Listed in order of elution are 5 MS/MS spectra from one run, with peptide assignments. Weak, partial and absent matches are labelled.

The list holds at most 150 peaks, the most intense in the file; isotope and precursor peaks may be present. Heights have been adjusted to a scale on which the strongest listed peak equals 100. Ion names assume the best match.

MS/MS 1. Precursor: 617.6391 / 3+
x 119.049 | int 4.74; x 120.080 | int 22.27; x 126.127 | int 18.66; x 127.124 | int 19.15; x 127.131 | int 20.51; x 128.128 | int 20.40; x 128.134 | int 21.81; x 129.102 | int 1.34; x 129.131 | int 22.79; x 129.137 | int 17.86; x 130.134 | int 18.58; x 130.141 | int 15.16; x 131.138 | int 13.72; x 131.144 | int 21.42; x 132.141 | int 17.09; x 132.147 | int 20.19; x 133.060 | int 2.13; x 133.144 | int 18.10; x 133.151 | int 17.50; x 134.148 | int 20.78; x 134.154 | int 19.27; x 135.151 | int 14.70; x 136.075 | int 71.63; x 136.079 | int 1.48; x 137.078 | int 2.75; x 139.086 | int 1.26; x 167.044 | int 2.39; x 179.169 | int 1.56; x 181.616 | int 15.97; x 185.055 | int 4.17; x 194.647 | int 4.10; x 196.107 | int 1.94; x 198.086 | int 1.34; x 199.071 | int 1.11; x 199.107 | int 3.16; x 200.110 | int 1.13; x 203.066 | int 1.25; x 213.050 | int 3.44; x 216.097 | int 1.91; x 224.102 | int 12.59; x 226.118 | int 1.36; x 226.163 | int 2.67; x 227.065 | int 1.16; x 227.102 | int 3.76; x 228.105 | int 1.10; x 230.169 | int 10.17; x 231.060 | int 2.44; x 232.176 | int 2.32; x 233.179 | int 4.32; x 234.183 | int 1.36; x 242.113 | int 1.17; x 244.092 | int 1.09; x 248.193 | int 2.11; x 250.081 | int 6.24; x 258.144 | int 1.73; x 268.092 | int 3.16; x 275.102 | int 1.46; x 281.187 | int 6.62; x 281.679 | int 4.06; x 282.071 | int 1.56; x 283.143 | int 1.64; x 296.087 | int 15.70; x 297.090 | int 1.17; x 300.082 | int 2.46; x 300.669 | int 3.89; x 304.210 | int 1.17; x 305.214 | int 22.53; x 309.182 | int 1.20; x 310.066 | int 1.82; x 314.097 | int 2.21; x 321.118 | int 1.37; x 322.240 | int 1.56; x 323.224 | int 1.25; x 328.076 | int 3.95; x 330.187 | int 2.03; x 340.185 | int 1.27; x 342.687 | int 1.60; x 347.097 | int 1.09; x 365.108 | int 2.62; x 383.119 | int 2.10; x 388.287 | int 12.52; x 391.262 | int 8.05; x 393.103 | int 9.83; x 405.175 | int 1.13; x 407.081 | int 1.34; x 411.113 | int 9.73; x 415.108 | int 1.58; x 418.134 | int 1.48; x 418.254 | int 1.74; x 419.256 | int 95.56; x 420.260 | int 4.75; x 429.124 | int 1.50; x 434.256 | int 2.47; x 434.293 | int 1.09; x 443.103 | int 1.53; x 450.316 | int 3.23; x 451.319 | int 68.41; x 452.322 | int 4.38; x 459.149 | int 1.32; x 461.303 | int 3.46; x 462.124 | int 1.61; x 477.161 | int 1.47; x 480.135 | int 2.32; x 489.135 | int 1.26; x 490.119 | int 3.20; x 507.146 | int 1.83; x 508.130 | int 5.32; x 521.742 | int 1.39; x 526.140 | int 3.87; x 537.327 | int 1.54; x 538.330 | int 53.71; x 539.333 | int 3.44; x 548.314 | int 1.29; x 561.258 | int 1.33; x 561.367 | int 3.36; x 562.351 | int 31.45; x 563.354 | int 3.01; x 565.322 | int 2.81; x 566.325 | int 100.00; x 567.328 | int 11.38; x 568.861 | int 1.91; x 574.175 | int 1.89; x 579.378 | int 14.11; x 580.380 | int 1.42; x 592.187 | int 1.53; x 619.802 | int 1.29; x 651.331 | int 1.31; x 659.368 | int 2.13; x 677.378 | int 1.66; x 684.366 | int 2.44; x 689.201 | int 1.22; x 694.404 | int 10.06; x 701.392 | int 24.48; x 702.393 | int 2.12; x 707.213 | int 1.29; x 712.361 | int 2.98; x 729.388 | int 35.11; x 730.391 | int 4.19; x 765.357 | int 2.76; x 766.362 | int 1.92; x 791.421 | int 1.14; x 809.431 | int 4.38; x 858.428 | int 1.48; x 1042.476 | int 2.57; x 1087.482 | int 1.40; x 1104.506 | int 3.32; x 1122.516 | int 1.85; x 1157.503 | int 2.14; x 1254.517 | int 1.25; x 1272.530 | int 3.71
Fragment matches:
y1 +K(tmtpro): 451.32
y1^2: 226.16
y2 +Q: 579.38
y3 +D: 694.40
y4 +D: 809.43
y7 +ES(-h2o)D: 1122.52
b1 +(tmtpro)-N: 419.26
b2 +F: 566.33
b3 +Y: 729.39
b4 +E: 858.43
b6 +S(-h2o)D: 1042.48
b7 +D: 1157.50
b8 +D: 1272.53
y1-NH3: 434.29
y2-H2O: 561.37
y2-NH3: 562.35
y2-NH3^2: 281.68
y3-NH3: 677.38
y4-H2O: 791.42
y7-H2O: 1104.51
b2-H2O: 548.31
b3-NH3: 712.36
b8-H2O: 1254.52
a1: 391.26
a2: 538.33
a3: 701.39
internal S(-h2o)D-H2O: 167.04
internal S(-h2o)D: 185.06
internal ES(-h2o): 199.07
internal DD-CO: 203.07
internal DQ-CO: 216.10
internal DD: 231.06
internal DQ: 244.09
internal S(-h2o)DD-H2O: 282.07
internal ES(-h2o)D-H2O: 296.09
internal S(-h2o)DD: 300.08
internal ES(-h2o)D: 314.10
internal S(-h2o)DDD: 415.11
internal ES(-h2o)DD: 429.12
internal YES(-h2o)D: 477.16
F immonium: 120.08
Y immonium: 136.08
tag ion: 305.21
reporter ion: 126.13
reporter ion: 127.12
reporter ion: 127.13
reporter ion: 128.13
reporter ion: 128.13
reporter ion: 129.13
reporter ion: 129.14
reporter ion: 130.13
reporter ion: 130.14
reporter ion: 131.14
reporter ion: 131.14
reporter ion: 132.14
reporter ion: 132.15
reporter ion: 133.14
reporter ion: 133.15
reporter ion: 134.15
reporter ion: 134.15
reporter ion: 135.15
Y immonium 13C: 137.08
internal ES(-h2o)D-H2O 13C: 297.09
b1 13C: 420.26
y1 13C: 452.32
a2 13C: 539.33
y2-NH3 13C: 563.35
b2 13C: 567.33
y2 13C: 580.38
a3 13C: 702.39
b3 13C: 730.39
Peptide: (tmtpro)-NFYES(-h2o)DDDQK(tmtpro) - 0.85
Modifications: a TMTpro tag on the N-terminus, dehydration on S5 and a TMTpro tag on K10
Chemical formula: C69[13C]14H121N15[15N]4O28
Protein: AP-3 complex subunit beta-1 (AP3B1, O00203)
Organism: Homo sapiens
Precursor neutral mass: 1849.895 Da
Stretches of unproven order: S5-D6

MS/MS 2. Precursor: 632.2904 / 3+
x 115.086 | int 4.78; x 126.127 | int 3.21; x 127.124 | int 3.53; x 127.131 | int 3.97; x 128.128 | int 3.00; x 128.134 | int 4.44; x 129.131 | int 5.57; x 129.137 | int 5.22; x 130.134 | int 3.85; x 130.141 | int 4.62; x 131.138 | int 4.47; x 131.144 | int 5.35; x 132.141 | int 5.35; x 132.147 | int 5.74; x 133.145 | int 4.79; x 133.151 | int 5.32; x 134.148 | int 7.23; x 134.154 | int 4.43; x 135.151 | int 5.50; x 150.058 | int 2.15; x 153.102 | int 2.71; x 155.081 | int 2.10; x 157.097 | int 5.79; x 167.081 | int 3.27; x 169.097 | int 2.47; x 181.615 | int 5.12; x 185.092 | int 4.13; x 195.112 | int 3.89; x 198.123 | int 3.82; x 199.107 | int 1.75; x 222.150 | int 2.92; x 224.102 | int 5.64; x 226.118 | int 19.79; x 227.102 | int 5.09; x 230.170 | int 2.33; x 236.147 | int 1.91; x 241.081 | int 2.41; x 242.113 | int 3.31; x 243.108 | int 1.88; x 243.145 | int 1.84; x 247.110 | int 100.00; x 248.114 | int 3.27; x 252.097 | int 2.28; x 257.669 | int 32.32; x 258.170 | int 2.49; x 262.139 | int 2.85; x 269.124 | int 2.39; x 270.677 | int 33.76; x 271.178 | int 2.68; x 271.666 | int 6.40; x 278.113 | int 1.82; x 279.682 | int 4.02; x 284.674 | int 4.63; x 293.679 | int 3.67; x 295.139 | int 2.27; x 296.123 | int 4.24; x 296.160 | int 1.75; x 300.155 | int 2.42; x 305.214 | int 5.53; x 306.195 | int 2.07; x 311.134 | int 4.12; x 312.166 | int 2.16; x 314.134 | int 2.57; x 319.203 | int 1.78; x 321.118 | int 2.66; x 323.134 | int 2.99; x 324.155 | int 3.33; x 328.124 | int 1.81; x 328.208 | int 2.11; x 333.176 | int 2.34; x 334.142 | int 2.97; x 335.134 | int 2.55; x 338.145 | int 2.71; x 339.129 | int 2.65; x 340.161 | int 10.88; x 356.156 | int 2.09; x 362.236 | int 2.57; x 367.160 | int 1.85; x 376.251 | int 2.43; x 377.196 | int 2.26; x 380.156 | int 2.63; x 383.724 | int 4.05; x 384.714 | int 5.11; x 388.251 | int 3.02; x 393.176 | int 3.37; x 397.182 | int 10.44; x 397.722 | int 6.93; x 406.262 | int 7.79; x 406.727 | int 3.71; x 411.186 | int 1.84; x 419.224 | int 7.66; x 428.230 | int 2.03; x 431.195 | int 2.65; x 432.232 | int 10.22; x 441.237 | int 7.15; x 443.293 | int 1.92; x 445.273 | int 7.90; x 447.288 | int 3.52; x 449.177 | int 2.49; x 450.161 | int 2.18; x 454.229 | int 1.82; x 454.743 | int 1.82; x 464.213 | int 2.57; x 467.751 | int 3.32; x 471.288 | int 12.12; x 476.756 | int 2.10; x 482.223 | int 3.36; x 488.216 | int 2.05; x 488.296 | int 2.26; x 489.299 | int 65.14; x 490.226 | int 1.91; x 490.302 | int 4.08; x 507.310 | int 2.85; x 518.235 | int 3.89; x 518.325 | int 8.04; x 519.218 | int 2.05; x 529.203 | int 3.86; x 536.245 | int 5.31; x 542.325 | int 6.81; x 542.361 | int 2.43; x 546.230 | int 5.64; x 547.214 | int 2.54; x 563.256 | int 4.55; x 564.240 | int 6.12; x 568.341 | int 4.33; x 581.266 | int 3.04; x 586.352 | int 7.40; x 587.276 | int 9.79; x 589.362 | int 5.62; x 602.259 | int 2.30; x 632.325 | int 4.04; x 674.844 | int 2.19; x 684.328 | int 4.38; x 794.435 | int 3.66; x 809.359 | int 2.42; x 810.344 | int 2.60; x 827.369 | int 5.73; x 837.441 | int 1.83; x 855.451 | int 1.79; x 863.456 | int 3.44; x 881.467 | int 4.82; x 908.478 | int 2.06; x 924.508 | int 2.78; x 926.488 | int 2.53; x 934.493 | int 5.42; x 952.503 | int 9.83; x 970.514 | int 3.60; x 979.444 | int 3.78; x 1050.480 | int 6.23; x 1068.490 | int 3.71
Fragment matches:
y1 +M: 150.06
y2 +P: 247.11
y3 +S: 334.14
y4 +P: 431.20
y5 +G: 488.22
y6 +N: 602.26
y8 +PQ: 827.37
b1 +(tmtpro)-T: 406.26
b2 +T(ph): 587.28
b3 +P: 684.33
b7: 1068.49
y8-H2O: 809.36
y8-NH3: 810.34
b2-H3PO4: 489.30
b3-H3PO4: 586.35
b6-H2O: 979.44
b7-H3PO4: 970.51
b7-H2O: 1050.48
internal GPS-H2O: 224.10
internal GPS: 242.11
internal NGP: 269.12
internal PES-H2O: 296.12
internal PES: 314.13
internal PPE: 324.16
internal PQN: 340.16
internal NGPS: 356.16
internal PQNG: 397.18
internal PPES: 411.19
internal PPESA: 482.22
internal PQNGPS: 581.27
tag ion: 305.21
reporter ion: 126.13
reporter ion: 127.12
reporter ion: 127.13
reporter ion: 128.13
reporter ion: 128.13
reporter ion: 129.13
reporter ion: 129.14
reporter ion: 130.13
reporter ion: 130.14
reporter ion: 131.14
reporter ion: 131.14
reporter ion: 132.14
reporter ion: 132.15
reporter ion: 133.15
reporter ion: 133.15
reporter ion: 134.15
reporter ion: 134.15
reporter ion: 135.15
y2 13C: 248.11
b2-H3PO4 13C: 490.30
Peptide: (tmtpro)-TT(ph)PPESAPQNGPSPM - 0.99
Modifications: a TMTpro tag on the N-terminus and phosphorylation on T2
Chemical formula: C71[13C]7H125N18[15N]2O30PS
Protein: Probable E3 ubiquitin-protein ligase IRF2BPL (IRF2BPL, Q9H1B7)
Organism: Homo sapiens
Precursor neutral mass: 1893.849 Da
Stretches of unproven order: P4-A7, P8-Q9

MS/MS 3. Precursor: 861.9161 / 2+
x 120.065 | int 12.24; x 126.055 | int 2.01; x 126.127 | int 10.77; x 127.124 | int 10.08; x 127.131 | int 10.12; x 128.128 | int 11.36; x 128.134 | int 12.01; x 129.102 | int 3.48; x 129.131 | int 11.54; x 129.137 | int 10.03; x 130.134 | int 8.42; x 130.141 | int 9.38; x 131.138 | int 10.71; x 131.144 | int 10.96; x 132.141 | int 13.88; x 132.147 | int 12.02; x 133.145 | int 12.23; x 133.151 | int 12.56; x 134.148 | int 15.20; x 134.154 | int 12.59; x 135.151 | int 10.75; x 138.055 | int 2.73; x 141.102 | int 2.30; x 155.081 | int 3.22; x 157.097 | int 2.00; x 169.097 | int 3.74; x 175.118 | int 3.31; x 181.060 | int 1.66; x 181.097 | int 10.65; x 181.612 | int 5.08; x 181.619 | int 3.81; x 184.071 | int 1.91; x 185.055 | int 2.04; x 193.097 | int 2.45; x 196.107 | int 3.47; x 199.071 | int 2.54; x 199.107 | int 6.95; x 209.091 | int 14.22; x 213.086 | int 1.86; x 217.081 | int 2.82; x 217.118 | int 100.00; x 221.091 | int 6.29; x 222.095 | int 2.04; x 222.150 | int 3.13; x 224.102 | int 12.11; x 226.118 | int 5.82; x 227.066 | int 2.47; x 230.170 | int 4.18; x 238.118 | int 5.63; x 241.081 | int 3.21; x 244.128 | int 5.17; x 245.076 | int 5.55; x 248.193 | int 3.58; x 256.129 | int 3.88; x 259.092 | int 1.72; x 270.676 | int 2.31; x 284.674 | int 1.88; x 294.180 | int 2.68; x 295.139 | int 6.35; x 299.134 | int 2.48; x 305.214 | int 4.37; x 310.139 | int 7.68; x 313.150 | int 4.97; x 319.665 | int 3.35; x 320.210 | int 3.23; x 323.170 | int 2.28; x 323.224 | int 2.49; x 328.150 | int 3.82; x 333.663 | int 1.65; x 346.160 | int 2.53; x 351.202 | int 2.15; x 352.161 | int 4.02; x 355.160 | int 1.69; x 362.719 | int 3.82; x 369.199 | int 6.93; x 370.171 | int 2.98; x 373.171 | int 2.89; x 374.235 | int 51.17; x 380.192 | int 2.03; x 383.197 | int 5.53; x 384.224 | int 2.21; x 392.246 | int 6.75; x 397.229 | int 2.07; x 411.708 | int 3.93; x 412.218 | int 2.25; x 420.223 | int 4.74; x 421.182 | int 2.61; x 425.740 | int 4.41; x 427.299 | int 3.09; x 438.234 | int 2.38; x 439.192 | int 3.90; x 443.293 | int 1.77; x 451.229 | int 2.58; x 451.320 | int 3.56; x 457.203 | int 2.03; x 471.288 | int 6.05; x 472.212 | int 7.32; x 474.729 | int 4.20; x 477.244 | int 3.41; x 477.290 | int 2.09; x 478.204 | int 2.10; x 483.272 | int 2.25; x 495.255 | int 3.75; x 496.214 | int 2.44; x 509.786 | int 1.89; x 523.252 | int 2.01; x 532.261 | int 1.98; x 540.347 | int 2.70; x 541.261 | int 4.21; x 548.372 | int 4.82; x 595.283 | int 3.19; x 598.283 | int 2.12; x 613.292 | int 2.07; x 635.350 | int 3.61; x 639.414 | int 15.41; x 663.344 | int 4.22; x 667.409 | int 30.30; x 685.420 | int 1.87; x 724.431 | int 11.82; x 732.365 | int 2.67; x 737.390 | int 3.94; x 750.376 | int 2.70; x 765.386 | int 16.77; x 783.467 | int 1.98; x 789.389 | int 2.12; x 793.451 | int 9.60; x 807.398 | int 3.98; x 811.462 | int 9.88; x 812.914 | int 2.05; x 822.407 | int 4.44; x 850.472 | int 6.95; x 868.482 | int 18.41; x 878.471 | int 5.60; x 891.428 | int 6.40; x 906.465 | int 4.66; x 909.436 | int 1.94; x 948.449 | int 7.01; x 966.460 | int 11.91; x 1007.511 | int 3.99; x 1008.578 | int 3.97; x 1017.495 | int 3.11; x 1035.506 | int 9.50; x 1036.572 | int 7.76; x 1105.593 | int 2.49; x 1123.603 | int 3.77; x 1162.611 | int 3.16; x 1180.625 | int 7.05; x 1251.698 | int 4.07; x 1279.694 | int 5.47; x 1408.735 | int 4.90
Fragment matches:
y1 +T: 120.07
y2 +P: 217.12
y3 +E: 346.16
b1 +(tmtpro)-S(ph): 472.21
b4 +PPV: 765.39
b5 +G: 822.41
b6 +S: 909.44
b7 +G: 966.46
y2-H2O: 199.11
y3-H2O: 328.15
b2-H3PO4: 471.29
b4-H3PO4: 667.41
b5-H3PO4: 724.43
b6-H3PO4: 811.46
b6-H2O: 891.43
b7-H3PO4: 868.48
b7-H2O: 948.45
b9-H3PO4: 1036.57
b10-H3PO4: 1123.60
b11-H3PO4: 1180.63
b12-H3PO4: 1279.69
b13-H3PO4: 1408.74
a4: 737.39
internal VG-CO: 129.10
internal PA-CO: 141.10
internal GP: 155.08
internal VG: 157.10
internal PA: 169.10
internal GPA: 226.12
internal PAS-H2O: 238.12
internal VGS: 244.13
internal PAS: 256.13
internal PPV: 294.18
internal GSGP: 299.13
internal SGPA: 313.15
internal PPVG: 351.20
internal SGVE: 373.17
internal PASGV: 412.22
internal PPVGS: 438.23
internal PPVGSG: 495.26
internal PASGVE: 541.26
tag ion: 305.21
reporter ion: 126.13
reporter ion: 127.12
reporter ion: 127.13
reporter ion: 128.13
reporter ion: 128.13
reporter ion: 129.13
reporter ion: 129.14
reporter ion: 130.13
reporter ion: 130.14
reporter ion: 131.14
reporter ion: 131.14
reporter ion: 132.14
reporter ion: 132.15
reporter ion: 133.15
reporter ion: 133.15
reporter ion: 134.15
reporter ion: 134.15
reporter ion: 135.15
Peptide: (tmtpro)-S(ph)PPVGSGPASGVEPT - 0.99
Modifications: a TMTpro tag on the N-terminus and phosphorylation on S1
Chemical formula: C65[13C]7H117N16[15N]2O28P
Protein: Steroid receptor RNA activator 1 (SRA1, Q9HD15)
Organism: Homo sapiens
Precursor neutral mass: 1721.818 Da
Stretches of unproven order: P2-V4, P8-V12

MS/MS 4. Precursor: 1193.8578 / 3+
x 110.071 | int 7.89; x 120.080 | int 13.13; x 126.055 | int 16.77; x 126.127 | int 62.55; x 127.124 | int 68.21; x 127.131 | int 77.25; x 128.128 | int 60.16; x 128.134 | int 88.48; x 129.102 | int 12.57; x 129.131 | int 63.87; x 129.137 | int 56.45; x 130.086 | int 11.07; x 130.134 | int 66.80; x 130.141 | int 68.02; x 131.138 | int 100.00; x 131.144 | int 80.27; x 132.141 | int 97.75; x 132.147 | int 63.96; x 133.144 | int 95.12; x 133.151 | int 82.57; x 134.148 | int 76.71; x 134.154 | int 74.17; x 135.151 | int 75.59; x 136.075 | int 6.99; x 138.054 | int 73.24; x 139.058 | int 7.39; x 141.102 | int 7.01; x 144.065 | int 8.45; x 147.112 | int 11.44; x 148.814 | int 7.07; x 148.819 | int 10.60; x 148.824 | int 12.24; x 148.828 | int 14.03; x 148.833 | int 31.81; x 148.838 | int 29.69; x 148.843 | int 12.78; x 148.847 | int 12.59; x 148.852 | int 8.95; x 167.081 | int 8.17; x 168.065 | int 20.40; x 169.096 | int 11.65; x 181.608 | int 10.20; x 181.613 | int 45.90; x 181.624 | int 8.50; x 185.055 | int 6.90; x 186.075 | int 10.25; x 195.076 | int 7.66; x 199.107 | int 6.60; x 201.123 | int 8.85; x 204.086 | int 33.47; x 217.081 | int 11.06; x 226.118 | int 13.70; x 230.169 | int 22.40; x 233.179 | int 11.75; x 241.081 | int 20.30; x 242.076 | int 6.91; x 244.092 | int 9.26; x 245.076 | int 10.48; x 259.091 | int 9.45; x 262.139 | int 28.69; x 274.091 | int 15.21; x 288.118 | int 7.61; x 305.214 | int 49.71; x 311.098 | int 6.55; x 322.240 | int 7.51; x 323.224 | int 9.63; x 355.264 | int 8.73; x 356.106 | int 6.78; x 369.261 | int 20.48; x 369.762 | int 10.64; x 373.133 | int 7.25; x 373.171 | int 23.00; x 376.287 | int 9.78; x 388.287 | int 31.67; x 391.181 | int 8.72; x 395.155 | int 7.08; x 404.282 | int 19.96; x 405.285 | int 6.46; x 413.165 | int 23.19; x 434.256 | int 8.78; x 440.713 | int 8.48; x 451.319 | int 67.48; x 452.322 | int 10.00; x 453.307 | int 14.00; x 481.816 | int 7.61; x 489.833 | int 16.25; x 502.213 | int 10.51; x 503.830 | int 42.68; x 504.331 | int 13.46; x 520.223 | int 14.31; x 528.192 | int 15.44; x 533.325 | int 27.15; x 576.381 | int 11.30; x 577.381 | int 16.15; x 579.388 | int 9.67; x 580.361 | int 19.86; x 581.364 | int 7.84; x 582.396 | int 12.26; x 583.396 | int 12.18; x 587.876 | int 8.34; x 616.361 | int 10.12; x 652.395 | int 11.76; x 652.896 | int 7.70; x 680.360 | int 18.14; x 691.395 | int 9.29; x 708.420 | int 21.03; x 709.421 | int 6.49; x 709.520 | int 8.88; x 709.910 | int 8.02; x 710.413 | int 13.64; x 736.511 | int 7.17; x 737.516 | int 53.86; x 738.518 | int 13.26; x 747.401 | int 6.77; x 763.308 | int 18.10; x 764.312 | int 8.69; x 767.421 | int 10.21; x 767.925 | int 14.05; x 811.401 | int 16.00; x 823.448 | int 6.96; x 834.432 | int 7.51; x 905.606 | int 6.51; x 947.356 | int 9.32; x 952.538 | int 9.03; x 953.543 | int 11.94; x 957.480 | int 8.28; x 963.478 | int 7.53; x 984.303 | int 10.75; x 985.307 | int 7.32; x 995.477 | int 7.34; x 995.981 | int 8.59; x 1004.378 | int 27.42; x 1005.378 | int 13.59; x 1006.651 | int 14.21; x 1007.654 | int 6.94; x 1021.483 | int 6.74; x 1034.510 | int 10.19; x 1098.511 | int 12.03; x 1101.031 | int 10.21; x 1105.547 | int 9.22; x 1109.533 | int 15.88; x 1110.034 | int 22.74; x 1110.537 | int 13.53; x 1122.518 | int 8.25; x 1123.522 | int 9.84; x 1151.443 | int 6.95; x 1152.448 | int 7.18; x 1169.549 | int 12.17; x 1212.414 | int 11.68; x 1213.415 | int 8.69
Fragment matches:
y1 +K(tmtpro): 451.32
y2 +E: 580.36
y3 +Q: 708.42
y4 +D: 823.45
b1 +(tmtpro)-V: 404.28
b2 +E: 533.33
b3 +M(ox): 680.36
b4 +M: 811.40
b7 +SEA: 1098.51
b8 +A: 1169.55
y3-NH3: 691.40
y7-H3PO4: 1122.52
b3-CH4SO: 616.36
b4-CH4SO: 747.40
b5-CH4SO: 834.43
b6-CH4SO: 963.48
b7-CH4SO: 1034.51
b8-CH4SO: 1105.55
a1: 376.29
Y immonium: 136.08
tag ion: 305.21
reporter ion: 126.13
reporter ion: 127.12
reporter ion: 127.13
reporter ion: 128.13
reporter ion: 128.13
reporter ion: 129.13
reporter ion: 129.14
reporter ion: 130.13
reporter ion: 130.14
reporter ion: 131.14
reporter ion: 131.14
reporter ion: 132.14
reporter ion: 132.15
reporter ion: 133.14
reporter ion: 133.15
reporter ion: 134.15
reporter ion: 134.15
reporter ion: 135.15
b1 13C: 405.29
y1 13C: 452.32
y2 13C: 581.36
y3 13C: 709.42
y7-H3PO4 13C: 1123.52
Peptide: (tmtpro)-VEM(ox)MSEAALNGNGDDLNNYDS(ph)DDQEK(tmtpro) with an M+1 precursor - 0.70; or (tmtpro)-VEM(ox)MSEAALNGNGDDLNNY(ph)DSDDQEK(tmtpro) with an M+1 precursor - 0.10
Precursor neutral mass: 3578.552 Da (M+1 peak)

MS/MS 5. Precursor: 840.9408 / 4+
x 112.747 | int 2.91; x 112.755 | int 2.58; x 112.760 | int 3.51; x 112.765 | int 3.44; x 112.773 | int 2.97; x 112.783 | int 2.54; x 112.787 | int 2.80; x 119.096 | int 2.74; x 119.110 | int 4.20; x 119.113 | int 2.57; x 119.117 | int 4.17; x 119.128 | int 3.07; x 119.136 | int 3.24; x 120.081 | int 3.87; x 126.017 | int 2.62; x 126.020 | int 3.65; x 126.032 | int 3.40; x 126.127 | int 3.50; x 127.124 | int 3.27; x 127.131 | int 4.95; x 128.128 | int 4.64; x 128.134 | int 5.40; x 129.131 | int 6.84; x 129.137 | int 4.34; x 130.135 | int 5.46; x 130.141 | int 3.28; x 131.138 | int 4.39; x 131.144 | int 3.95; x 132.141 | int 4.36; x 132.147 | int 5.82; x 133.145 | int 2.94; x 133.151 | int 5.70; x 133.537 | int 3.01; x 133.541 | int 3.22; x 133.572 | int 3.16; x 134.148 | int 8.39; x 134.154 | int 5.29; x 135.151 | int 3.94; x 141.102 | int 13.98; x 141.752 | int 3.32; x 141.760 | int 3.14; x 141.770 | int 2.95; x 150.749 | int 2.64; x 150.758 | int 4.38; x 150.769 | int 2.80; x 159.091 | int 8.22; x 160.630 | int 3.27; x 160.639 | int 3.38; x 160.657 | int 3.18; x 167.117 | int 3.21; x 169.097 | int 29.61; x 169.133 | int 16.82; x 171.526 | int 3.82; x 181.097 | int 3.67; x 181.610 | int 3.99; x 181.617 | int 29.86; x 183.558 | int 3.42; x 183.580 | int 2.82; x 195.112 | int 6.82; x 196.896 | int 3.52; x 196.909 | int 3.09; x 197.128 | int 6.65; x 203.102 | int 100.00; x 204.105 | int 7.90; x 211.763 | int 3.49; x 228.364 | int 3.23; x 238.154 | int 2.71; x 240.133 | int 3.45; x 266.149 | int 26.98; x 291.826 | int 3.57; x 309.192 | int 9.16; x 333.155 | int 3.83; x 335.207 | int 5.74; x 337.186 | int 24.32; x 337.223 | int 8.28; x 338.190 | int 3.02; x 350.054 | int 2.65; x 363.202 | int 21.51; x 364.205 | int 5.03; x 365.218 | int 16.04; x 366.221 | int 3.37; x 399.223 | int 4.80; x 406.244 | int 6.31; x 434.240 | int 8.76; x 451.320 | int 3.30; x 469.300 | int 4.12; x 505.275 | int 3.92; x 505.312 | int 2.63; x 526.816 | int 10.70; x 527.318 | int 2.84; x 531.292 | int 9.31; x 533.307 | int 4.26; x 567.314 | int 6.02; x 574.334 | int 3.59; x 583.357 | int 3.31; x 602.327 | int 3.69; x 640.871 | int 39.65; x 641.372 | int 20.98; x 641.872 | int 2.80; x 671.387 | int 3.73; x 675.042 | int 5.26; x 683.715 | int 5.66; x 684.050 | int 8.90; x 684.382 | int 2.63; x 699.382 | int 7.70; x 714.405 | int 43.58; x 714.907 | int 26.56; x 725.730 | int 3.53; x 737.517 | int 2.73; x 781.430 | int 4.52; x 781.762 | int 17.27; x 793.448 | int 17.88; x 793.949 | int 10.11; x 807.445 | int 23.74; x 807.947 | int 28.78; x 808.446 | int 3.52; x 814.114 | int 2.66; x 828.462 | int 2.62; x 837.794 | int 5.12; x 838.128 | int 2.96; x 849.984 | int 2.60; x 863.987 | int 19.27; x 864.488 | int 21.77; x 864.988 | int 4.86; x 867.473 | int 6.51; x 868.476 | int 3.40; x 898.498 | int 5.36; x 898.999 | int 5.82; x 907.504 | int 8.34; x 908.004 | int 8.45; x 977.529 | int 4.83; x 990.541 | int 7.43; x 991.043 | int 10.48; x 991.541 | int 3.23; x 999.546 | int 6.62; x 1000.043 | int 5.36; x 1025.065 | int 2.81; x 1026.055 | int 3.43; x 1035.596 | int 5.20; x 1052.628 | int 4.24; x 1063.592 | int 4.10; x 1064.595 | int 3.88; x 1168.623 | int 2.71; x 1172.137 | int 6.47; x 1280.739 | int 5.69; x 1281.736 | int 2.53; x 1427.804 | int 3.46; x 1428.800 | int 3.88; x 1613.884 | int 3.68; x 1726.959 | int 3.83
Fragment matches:
y2 +PS: 203.10
y4 +PV: 399.22
y6 +PA: 567.31
b1 +(tmtpro)-K(tmtpro): 737.52
b3^2 +AE: 469.30
b4 +D: 1052.63
b4^2: 526.82
b5^2 +L: 583.36
b6 +D: 1280.74
b6^2: 640.87
b7 +F: 1427.80
b7^2: 714.41
b8 +W: 1613.88
b8^2: 807.45
b9 +L: 1726.96
b9^2: 863.99
b10^2 +S: 907.50
b4-NH3: 1035.60
b10-H2O^2: 898.50
b12-H3PO4^2: 999.55
internal APA: 240.13
internal PPA: 266.15
internal PAPA: 337.19
internal PPPA: 363.20
internal PAPV: 365.22
internal PPAPA: 434.24
internal PAPAPA: 505.28
internal PPPAPA: 531.29
internal PAPAPV: 533.31
F immonium: 120.08
W immonium: 159.09
reporter ion: 126.13
reporter ion: 127.12
reporter ion: 127.13
reporter ion: 128.13
reporter ion: 128.13
reporter ion: 129.13
reporter ion: 129.14
reporter ion: 130.14
reporter ion: 130.14
reporter ion: 131.14
reporter ion: 131.14
reporter ion: 132.14
reporter ion: 132.15
reporter ion: 133.15
reporter ion: 133.15
reporter ion: 134.15
reporter ion: 134.15
reporter ion: 135.15
y2 13C: 204.11
internal PAPA 13C: 338.19
internal PPPA 13C: 364.21
internal PAPV 13C: 366.22
b4^2 13C: 527.32
b6^2 13C: 641.37
b6^2 13C2: 641.87
b7^2 13C: 714.91
b8^2 13C: 807.95
b8^2 13C2: 808.45
b9^2 13C: 864.49
b9^2 13C2: 864.99
b10-H2O^2 13C: 899.00
b10^2 13C: 908.00
b12-H3PO4^2 13C: 1000.04
b6 13C: 1281.74
b7 13C: 1428.80
Peptide: (tmtpro)-K(tmtpro)AEDLDFWLSTT(ph)PPPAPAPAPAPVPS - 0.55; or (tmtpro)-K(tmtpro)AEDLDFWLS(ph)TTPPPAPAPAPAPVPS - 0.25; or (tmtpro)-K(tmtpro)AEDLDFWLST(ph)TPPPAPAPAPAPVPS - 0.20
Precursor neutral mass: 3359.734 Da

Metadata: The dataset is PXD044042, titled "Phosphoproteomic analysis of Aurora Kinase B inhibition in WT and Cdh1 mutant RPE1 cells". Sample species: Homo sapiens. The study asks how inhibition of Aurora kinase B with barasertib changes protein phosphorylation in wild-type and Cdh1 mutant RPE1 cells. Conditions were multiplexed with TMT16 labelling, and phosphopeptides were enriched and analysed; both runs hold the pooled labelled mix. Recorded for this sample: strain: RPE1; material: cells; tmt mix: wild type and Cdh1 mutant, barasertib and untreated. Proteins were proteolysed with trypsin. MS instrument: Orbitrap Eclipse | fragmentation: HCD.